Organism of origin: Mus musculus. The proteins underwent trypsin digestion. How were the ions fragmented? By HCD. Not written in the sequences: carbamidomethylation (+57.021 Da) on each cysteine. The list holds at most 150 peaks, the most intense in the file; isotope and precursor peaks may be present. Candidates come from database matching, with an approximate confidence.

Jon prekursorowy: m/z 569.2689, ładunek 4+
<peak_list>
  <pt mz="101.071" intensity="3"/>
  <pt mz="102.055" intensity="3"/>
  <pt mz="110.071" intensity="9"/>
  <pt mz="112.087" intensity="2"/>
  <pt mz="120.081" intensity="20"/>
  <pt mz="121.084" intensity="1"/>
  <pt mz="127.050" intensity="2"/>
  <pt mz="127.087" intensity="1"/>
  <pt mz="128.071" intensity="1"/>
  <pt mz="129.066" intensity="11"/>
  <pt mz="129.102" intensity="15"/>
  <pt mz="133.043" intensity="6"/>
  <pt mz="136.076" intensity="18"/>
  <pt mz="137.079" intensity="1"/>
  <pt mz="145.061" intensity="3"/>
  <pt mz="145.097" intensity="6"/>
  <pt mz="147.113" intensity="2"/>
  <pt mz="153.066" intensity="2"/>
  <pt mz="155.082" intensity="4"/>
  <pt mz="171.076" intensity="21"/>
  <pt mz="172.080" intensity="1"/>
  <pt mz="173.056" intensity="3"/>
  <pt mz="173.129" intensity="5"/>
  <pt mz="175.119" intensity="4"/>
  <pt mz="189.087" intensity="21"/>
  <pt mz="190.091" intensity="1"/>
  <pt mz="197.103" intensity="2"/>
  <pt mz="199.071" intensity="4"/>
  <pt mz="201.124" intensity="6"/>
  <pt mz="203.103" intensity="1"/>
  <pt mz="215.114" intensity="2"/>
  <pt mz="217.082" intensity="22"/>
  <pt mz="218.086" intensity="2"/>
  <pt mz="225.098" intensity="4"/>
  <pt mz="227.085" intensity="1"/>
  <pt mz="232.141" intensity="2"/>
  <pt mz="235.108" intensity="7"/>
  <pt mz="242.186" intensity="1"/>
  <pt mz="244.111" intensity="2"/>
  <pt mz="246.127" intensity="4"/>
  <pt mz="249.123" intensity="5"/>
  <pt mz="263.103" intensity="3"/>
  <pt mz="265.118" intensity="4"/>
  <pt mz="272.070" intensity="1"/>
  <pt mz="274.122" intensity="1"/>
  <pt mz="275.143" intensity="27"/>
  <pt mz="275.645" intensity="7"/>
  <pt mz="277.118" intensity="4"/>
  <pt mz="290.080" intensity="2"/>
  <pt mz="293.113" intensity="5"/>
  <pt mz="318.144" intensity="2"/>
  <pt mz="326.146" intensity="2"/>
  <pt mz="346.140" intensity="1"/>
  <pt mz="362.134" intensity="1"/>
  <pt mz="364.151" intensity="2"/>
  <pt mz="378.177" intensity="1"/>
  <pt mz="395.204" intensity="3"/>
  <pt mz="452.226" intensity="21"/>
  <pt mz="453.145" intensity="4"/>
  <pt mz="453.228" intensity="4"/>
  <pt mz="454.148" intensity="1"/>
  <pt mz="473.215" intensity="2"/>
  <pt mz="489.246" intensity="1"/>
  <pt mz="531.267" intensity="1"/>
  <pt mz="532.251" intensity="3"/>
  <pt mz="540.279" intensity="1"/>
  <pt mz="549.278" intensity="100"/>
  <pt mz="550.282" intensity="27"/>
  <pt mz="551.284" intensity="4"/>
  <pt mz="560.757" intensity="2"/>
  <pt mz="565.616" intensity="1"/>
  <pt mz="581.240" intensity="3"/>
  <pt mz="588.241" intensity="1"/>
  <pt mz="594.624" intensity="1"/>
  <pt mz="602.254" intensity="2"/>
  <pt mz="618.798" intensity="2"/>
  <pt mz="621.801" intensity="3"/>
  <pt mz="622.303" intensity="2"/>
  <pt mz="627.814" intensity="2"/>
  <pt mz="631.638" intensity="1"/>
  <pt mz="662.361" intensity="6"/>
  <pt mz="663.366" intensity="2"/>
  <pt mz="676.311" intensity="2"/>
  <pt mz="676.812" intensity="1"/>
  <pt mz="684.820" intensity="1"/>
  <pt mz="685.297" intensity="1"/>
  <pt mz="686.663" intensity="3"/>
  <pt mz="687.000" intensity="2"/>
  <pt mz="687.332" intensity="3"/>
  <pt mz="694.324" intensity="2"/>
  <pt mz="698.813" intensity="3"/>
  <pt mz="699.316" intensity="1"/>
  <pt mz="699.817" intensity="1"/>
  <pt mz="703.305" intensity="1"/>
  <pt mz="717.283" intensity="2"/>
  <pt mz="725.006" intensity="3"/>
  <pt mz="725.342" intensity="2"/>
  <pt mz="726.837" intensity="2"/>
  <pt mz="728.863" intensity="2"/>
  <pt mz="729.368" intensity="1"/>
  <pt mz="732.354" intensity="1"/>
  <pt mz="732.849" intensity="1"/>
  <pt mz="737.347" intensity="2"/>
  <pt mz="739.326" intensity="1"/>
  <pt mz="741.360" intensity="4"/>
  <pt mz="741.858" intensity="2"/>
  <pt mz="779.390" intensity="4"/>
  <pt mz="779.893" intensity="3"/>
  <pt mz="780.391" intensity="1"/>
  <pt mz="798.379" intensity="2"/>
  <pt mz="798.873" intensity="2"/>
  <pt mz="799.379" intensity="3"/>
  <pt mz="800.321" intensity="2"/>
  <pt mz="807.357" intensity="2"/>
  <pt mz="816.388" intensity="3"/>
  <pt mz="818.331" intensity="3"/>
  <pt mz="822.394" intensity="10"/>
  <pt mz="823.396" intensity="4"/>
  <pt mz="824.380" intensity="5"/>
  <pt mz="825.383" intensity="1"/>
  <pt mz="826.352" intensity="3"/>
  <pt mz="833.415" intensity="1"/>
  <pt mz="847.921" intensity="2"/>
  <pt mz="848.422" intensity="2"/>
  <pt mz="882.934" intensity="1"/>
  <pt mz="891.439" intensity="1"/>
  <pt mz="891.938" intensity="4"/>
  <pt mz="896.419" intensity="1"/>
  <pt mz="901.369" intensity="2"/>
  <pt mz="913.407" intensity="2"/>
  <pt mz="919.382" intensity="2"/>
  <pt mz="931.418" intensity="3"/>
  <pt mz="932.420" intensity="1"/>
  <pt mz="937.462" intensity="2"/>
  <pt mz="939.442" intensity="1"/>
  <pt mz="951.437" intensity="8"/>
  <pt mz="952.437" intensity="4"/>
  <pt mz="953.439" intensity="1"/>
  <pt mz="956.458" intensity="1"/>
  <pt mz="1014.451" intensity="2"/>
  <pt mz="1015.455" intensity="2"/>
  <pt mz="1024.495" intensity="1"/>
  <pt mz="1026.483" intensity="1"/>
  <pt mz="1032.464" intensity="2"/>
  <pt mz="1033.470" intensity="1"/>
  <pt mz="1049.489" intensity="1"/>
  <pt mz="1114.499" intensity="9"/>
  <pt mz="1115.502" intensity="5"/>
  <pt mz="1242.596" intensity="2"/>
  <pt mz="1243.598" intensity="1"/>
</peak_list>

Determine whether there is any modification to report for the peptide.
Nope.

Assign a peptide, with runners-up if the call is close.
TDFESHTTLKYECLPGYGR
Chance of being right: 99%

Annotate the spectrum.
- 549.28: y_5
- 275.14: y_5++
- 550.28: y_5 iso1
- 217.08: b_2
- 189.09: a_2
- 452.23: y_4
- 120.08: imm. F
- 136.08: imm. Y
- 822.39: y_7
- 1114.50: y_9
- 110.07: imm. H
- 951.44: y_8
- 235.11: int DF-CO
- 275.65: y_5++ iso1
- 662.36: y_6
- 133.04: imm. C(cam)
- 1115.50: y_9 iso1
- 293.11: int YE
- 249.12: int FE-CO
- 823.40: y_7 iso1
- 225.10: int SH
- 453.23: y_4 iso1
- 175.12: y_1
- 551.28: y_5 iso2
- 952.44: y_8 iso1
- 246.13: int CL-CO
- 277.12: int FE
- 453.15: int YEC
- 199.07: b_2-H2O
- 265.12: int YE-CO
- 155.08: int PG
- 779.39: y_13++
- 779.89: y_13++ iso1
- 532.25: y_5-NH3
- 395.20: y_3
- 263.10: int DF
- 931.42: b_16-H2O++
- 102.06: imm. E
- 725.01: y_18+++
- 581.24: int KYEC
- 686.66: y_17+++
- 818.33: b_7
- 687.33: y_17+++ iso2
- 621.80: y_10++
- 687.00: y_17+++ iso1
- 1014.45: b_9-H2O
- 622.30: y_10++ iso1
- 1032.46: b_9
- 290.08: int EC
- 725.34: y_18+++ iso1
- 663.37: y_6 iso1
- 232.14: y_2
- 847.92: y_14++
- 717.28: b_6
- 215.11: y_2-NH3
- 218.09: b_2 iso1
- 728.86: y_12++
- 318.14: int PGY
- 364.15: b_3
- 919.38: b_8
- 1015.46: b_9-H2O iso1
- 848.42: y_14++ iso1
- 197.10: int SH-CO
- 1242.60: y_10
- 726.84: b_12++
- 901.37: b_8-H2O
- 326.15: int SHT
- 800.32: b_7-H2O
- 112.09: imm. R-NH3
- 272.07: int EC-H2O
- 346.14: b_3-H2O
- 242.19: int LK
- 729.37: y_12++ iso1
- 953.44: y_8 iso2
- 137.08: imm. Y iso1
- 378.18: y_3-NH3
- 1033.47: b_9 iso1
- 203.10: int TT
- 121.08: imm. F iso1
- 127.09: int PG-CO
- 565.62: y_14+++
- 190.09: a_2 iso1
- 274.12: int CL
- 454.15: int YEC iso1
- 780.39: y_13++ iso2
- 891.44: y_15++
- 594.62: y_15+++
- 1243.60: y_10 iso1

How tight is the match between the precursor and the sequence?
Error +1.8 ppm vs. calculated m/z 569.2678.

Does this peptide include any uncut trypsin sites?
It contains 1, located after K10.

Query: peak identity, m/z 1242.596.
m/z 1242.596 corresponds to y_10, i.e. the last 10 residues (KYECLPGYGR), charge 1+.